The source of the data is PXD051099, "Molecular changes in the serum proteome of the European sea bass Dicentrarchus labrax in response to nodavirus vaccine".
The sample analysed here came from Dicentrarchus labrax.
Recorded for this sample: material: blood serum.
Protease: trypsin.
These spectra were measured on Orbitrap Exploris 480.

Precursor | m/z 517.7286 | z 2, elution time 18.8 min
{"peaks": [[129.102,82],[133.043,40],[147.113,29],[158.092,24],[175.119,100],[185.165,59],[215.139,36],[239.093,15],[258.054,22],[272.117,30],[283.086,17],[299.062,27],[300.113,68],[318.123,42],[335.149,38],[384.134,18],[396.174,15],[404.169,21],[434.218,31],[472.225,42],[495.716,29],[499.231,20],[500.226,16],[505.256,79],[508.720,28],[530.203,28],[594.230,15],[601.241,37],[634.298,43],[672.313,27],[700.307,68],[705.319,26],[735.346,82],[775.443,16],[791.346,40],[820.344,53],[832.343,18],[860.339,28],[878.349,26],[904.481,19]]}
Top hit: C[+39.9949]RTEAVC[+57.0215]R
Certainty: 0.75
Runners-up: nothing close
Identified fragments: 175.119 -> y1 | 735.346 -> y6 | 505.256 -> y4 | 700.307 -> b6 | 300.113 -> b2 | 634.298 -> y5 | 318.123 -> y2-17 | 133.043 -> Imm-C(cam) | 335.149 -> y2 | 601.241 -> b5 | 434.218 -> y3 | 272.117 -> a2 | 508.720 -> precursor-18^2 | 860.339 -> b7 | 530.203 -> b4 | 672.313 -> a6 | 158.092 -> y1-17 | 832.343 -> a7 | 384.134 -> b3-17 | 283.086 -> b2-17